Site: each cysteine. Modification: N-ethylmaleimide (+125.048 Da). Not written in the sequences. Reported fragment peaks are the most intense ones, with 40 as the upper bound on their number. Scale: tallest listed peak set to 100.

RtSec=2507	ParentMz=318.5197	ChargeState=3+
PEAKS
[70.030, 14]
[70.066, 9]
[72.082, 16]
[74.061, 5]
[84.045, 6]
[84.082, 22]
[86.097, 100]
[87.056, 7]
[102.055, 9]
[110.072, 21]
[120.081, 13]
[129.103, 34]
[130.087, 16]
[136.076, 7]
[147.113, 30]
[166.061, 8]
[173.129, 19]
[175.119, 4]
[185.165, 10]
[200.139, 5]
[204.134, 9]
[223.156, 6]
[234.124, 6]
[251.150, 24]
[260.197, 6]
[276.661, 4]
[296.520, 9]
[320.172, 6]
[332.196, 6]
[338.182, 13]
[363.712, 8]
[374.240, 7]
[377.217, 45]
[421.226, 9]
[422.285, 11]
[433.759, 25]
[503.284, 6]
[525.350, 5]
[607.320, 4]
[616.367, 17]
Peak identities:
  147.113 y1
  74.061 y1++
  260.197 y2
  374.240 y3
  503.284 y4
  616.367 y5
  377.217 y6++
  433.759 y7++
  338.182 b3
  129.103 y1-H2O
  130.087 y1-NH3
  320.172 b3-H2O
  173.129 a2
  223.156 internal-LH-CO
  251.150 internal-LH
  84.045 imm(E-H2O)
  84.082 imm(K-NH3)
  86.097 imm(L/I)
  87.056 imm(N)
  102.055 imm(E)
  110.072 imm(H)
Call: SLHLENIK, probability 0.99
Modified residues: none | Formula: C42H72N12O13 | Precursor mass error: +3.2 ppm | Matched intensity: 73% | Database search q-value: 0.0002 | Measured neutral mass: 952.537 Da | Order not fixed by the main ion series: none

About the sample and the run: Sample organism: Drosophila melanogaster. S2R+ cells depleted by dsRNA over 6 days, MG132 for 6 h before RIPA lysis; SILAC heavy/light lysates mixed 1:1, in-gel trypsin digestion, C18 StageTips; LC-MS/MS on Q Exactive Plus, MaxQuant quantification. Protein cleavage by trypsin. Instrument: Q Exactive Plus; fragmentation: HCD.